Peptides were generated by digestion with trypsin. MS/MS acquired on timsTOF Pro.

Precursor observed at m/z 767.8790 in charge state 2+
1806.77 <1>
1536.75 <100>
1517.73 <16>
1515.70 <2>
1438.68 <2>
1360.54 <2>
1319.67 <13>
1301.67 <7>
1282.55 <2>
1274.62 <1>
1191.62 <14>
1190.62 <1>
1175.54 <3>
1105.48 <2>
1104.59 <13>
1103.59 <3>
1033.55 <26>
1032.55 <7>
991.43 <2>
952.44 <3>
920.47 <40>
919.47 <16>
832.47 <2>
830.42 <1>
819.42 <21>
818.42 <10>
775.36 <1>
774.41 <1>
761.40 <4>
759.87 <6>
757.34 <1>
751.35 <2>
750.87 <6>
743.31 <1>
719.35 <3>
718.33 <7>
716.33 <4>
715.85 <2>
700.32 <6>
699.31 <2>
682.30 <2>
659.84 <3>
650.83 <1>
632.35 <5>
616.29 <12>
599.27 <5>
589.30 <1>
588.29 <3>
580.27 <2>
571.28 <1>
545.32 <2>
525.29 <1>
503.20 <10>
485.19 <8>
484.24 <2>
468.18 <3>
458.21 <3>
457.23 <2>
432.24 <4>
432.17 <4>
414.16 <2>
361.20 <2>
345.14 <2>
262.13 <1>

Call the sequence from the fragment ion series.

The uncharged mass of the precursor at m/z 767.8790 (2+) is 1533.743 Da.

The y series is read from the C-terminus and starts from water plus a proton (19.018):
y ion 361.20: +342.18 = possibly R + W (order not shown)
y ion 432.24: +71.04 = A
y ion 545.32: +113.08 = L/I
y ion 632.35: +87.03 = S
y ion 761.40: +129.05 = E
y ion 818.42: +57.02 = G
y ion 919.47: +101.05 = T
y ion 1032.55: +113.08 = L/I
y ion 1103.59: +71.04 = A
y ion 1190.62: +87.03 = S
Interval from the last y ion to the full peptide (MH+): 344.13 = an open gap

b-ion ladder, read starting at the N-terminus, from a single proton (1.007):
b ion 345.14: +344.13 = an open gap
b ion 432.17: +87.03 = S
b ion 503.20: +71.03 = A
b ion 616.29: +113.09 = L/I

Result: [344.13]SALTGESLA[342.18], incomplete where a mass is shown. L is written for L/I.

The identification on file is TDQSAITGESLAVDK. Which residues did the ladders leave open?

TDQ weighs 344.133, for the gap of 344.13.
VDK weighs 342.190, for the gap of 342.18.
The peptide's calculated mass is 1533.752 Da.

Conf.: almost certain
Peak identities: 919.47 (y9) | 616.29 (b6) | 818.42 (y8) | 503.20 (b5) | 485.19 (b5-H2O) | 1032.55 (y10) | 632.35 (y6) | 432.17 (b4) | 761.40 (y7) | 432.24 (y4) | 659.84 (y13^2) | 1103.59 (y11) | 345.14 (b3) | 414.16 (b4-H2O) | 545.32 (y5) | 361.20 (y3) | 650.83 (y13-H2O^2) | 1190.62 (y12)